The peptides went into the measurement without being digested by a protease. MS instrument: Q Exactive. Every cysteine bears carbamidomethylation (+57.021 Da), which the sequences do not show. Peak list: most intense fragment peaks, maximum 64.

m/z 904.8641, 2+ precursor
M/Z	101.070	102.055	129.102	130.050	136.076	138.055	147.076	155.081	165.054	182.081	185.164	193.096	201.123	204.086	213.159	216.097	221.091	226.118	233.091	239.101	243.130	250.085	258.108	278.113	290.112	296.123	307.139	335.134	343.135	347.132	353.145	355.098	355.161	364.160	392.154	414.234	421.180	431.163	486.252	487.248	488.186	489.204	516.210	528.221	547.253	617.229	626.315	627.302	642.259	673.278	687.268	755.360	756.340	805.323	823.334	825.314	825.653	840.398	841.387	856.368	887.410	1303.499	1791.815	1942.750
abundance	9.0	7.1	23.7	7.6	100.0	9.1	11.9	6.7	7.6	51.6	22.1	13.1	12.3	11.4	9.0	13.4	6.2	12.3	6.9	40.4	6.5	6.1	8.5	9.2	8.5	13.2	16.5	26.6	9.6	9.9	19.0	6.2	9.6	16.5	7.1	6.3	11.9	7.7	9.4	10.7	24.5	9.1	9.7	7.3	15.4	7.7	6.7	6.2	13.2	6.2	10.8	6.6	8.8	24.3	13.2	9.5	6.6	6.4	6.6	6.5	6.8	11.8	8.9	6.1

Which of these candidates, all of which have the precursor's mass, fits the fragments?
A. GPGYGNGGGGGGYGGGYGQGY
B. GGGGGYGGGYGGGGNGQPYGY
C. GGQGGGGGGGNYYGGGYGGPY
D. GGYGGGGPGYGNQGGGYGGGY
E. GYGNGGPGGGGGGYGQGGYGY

The answer is D. Tally of matched b and y ions: 3 for A, 2 for B, 3 for C, 10 for D and 6 for E.

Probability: 99%
Marked peaks: 182.081 is y1, 239.101 is y2, 296.123 is y3, 353.145 is y4, 516.210 is y5, 687.268 is y8, 278.113 is b3, 335.134 is b4, 392.154 is b5, 823.334 is b10, 221.091 is y2-H2O, 431.163 is b6-H2O, 488.186 is b7-H2O, 642.259 is b9-H2O, 805.323 is b10-H2O, 307.139 is a4, 364.160 is a5, 155.081 is GP internal, 489.204 is PGYGN internal, 101.070 is Q immonium, 136.076 is Y immonium